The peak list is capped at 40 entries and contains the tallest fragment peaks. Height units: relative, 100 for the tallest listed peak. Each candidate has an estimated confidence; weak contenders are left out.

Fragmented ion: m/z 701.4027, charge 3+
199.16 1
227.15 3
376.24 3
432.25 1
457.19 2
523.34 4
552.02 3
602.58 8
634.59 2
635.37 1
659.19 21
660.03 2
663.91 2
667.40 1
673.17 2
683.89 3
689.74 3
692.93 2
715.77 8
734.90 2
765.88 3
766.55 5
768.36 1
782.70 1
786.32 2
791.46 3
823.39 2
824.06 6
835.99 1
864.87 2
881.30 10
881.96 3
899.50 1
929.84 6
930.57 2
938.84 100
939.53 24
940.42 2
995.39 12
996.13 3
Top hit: ILDDDTIITTLENLK(tmt)R
ID confidence: confident, 99%
Modified residues: a TMT 6/10/11-plex tag on K15
Molecular formula: C89[13C]4H161N22[15N]O31
Mass error: +1.4 ppm
Cleavages seen: 7 of 15
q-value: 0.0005
Organism: Homo sapiens
Measured neutral mass: 2101.186 Da
Residues whose order the peaks leave open: T9-R16
Identified fragments: 227.15 (b2), 602.58 (y8(2+)), 659.19 (y9(2+)), 715.77 (y10(2+)), 765.88 (y11(2+)), 786.32 (b7), 881.30 (y13(2+)), 899.50 (b8), 938.84 (y14(2+)), 995.39 (y15(2+))

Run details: The sample was taken from Homo sapiens. Experimental condition: strain: SH-SY5Y; material: cell lysate; extract: streptavidin enrichment of probe-labelled proteins. Digestion enzyme: trypsin. The instrument was Orbitrap Fusion Lumos, and the fragmentation method was CID. Fragment masses are of low resolution, good to about 0.5 m/z.